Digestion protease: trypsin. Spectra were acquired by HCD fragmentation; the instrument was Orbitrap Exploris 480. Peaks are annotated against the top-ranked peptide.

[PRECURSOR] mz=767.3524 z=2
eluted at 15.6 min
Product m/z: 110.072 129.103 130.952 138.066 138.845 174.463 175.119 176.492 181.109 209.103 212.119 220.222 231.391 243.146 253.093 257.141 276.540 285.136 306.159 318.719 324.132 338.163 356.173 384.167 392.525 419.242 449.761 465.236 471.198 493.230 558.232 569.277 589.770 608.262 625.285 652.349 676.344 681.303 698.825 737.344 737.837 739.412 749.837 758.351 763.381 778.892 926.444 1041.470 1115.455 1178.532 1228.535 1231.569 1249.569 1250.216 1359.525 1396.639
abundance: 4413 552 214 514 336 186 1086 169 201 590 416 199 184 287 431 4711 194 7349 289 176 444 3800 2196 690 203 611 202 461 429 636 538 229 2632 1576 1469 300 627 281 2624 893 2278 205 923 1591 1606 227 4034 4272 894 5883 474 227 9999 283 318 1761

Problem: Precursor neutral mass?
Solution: The neutral mass is 1532.690 Da, from (m/z − 1.00728) × 2.

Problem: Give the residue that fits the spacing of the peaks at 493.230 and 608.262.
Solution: The difference is 115.032, which corresponds to aspartate (D), residue mass 115.027.

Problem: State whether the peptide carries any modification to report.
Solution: Modifications to report: none.

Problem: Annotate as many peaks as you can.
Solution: 175.119 y1, 306.159 y2, 419.242 y3, 676.344 y6, 763.381 y7, 926.444 y8, 1041.470 y9, 1178.532 y10, 589.770 y10++, 1249.569 y11, 625.285 y11++, 1396.639 y12, 698.825 y12++, 285.136 b2, 356.173 b3, 493.230 b4, 608.262 b5, 1115.455 b10, 558.232 b10++, 1228.535 b11, 1231.569 y11-H2O, 338.163 b3-H2O, 257.141 a2, 465.236 a4, 758.351 precursor-H2O++, 181.109 int AH-CO, 209.103 int AH, 253.093 int HD, 324.132 int AHD, 471.198 int FAHD, 110.072 imm(H)

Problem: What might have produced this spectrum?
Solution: HFAHDYSGAEIMR (firm, 99%)

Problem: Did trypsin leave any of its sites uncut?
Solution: No, none.